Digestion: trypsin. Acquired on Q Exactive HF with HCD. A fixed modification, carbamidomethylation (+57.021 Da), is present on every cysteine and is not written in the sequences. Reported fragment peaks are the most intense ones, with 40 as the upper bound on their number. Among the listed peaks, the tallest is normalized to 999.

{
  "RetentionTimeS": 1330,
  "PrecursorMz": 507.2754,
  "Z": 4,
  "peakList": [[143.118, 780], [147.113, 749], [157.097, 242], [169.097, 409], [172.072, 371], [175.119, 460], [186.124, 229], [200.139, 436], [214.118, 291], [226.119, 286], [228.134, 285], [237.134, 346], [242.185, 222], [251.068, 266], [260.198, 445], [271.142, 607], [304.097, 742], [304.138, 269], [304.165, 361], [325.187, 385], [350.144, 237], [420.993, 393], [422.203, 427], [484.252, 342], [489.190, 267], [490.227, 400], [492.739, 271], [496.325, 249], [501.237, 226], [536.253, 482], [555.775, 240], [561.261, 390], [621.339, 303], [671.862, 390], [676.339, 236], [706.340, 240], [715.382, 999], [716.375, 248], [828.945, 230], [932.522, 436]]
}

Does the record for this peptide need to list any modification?
No modification to report.

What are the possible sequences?
VNGVNISTATHHEAVHVLK
Assignment confidence: 99%

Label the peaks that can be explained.
147.11 -> y1, 186.12 -> a2, 214.12 -> b2, 242.19 -> y2-H2O, 260.20 -> y2, 271.14 -> b3, 484.25 -> b5, 496.33 -> y4, 621.34 -> y11++, 671.86 -> y12++, 715.38 -> y13++, 828.95 -> y15++, 932.52 -> y8

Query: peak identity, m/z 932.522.
The annotation at m/z 932.522 is y8, which stands for the last 8 residues (HEAVHVLK), charge 1+.

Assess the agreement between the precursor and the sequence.
Calculation gives m/z 507.2762, hence an error of -1.5 ppm.

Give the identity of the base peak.
m/z: 715.382 | Ion: y13++ | Description: the last 13 residues (STATHHEAVHVLK), charge 2+

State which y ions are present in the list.
y1, y2, y4, y8, y11, y12, y13 and y15.